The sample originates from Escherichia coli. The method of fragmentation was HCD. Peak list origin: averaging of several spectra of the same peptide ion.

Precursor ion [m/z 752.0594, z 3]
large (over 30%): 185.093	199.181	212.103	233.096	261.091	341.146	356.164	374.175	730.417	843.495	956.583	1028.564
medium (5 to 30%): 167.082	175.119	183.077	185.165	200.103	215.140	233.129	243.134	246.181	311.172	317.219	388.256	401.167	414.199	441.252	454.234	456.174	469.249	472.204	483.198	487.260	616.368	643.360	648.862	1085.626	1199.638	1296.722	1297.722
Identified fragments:
  246.181 y2 +VK
  317.219 y3 +A
  388.256 y4 +A
  616.368 y6 +S(+27.99)L
  730.417 y7 +N
  843.495 y8 +L
  956.583 y9 +L
  1085.626 y10 +E
  1296.722 y12 +PN
  648.862 y12(2+)
  261.091 b2 +EM
  374.175 b3 +L
  487.260 b4 +I
  356.164 b3-18
  469.249 b4-18
  233.096 a2
  212.103 PN internal
  215.140 EL-28 internal
  243.134 EL internal
  341.146 PNE internal
  401.167 DGID internal
  414.199 NS(+27.99)LA internal
  454.234 PNEL internal
  456.174 DPNE internal
  1297.722 y12 13C
Candidates, best first:
1) EMLIADGIDPNELLNS(+27.99)LAAVK: near certain, 99%
Matched intensity: 72% | Cleavages seen: 12 of 20 | Order not fixed by the main ion series: E1-M2, A5-D9, P10-N11, S16-L17, V20-K21